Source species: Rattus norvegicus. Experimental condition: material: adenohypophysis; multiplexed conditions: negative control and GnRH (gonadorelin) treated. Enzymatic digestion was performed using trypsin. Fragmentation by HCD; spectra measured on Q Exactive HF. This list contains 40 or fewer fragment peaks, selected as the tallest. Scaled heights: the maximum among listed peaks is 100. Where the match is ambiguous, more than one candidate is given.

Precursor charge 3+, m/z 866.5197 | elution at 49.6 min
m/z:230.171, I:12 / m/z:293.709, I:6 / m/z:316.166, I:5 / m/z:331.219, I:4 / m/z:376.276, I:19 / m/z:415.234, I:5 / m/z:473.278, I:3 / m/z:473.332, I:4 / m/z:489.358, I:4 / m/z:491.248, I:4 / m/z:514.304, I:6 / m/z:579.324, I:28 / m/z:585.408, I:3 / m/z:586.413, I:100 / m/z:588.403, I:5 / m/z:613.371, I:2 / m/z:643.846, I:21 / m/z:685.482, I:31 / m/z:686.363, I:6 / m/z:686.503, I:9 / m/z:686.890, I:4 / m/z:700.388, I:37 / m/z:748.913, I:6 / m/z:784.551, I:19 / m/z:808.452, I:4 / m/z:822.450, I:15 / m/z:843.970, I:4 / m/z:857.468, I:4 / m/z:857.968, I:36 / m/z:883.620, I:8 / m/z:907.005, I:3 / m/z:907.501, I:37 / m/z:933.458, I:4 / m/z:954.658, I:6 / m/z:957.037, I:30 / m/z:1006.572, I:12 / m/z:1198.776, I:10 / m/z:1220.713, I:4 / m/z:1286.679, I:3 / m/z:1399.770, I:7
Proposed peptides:
- (tmt)-TC(cam)PK(tmt)PDELPFAVVVPLK(tmt) | confident
Modifications: a TMT 6/10/11-plex tag on the N-terminus, carbamidomethylation on C2, a TMT 6/10/11-plex tag on K4 and a TMT 6/10/11-plex tag on K17
Calculated mass: 2596.5271 Da
Matched intensity: 89%
Cleavages seen: 13 of 16
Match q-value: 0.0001
Taxon: Rattus norvegicus
Observed mass: 2596.537 Da
Order not shown by the fragments: P3-D6
Ion assignments:
m/z:230.171, I:12, assignment:tag ion / m/z:293.709, I:6, assignment:y3^2 / m/z:316.166, I:5, assignment:int PFA / m/z:331.219, I:4, assignment:b1 / m/z:376.276, I:19, assignment:y1 / m/z:415.234, I:5, assignment:int PFAV / m/z:473.278, I:3, assignment:? / m/z:473.332, I:4, assignment:? / m/z:489.358, I:4, assignment:y2 / m/z:491.248, I:4, assignment:b2 / m/z:514.304, I:6, assignment:int PFAVV / m/z:579.324, I:28, assignment:b6^2 / m/z:585.408, I:3, assignment:? / m/z:586.413, I:100, assignment:y3 / m/z:588.403, I:5, assignment:? / m/z:613.371, I:2, assignment:int PFAVVV / m/z:643.846, I:21, assignment:b7^2 / m/z:685.482, I:31, assignment:y4 / m/z:686.363, I:6, assignment:? / m/z:686.503, I:9, assignment:? / m/z:686.890, I:4, assignment:? / m/z:700.388, I:37, assignment:b8^2 / m/z:748.913, I:6, assignment:b9^2 / m/z:784.551, I:19, assignment:y5 / m/z:808.452, I:4, assignment:? / m/z:822.450, I:15, assignment:b10^2 / m/z:843.970, I:4, assignment:? / m/z:857.468, I:4, assignment:? / m/z:857.968, I:36, assignment:b11^2 / m/z:883.620, I:8, assignment:y6 / m/z:907.005, I:3, assignment:? / m/z:907.501, I:37, assignment:b12^2 / m/z:933.458, I:4, assignment:? / m/z:954.658, I:6, assignment:y7 / m/z:957.037, I:30, assignment:b13^2 / m/z:1006.572, I:12, assignment:b14^2 / m/z:1198.776, I:10, assignment:y9 / m/z:1220.713, I:4, assignment:? / m/z:1286.679, I:3, assignment:b7 / m/z:1399.770, I:7, assignment:b8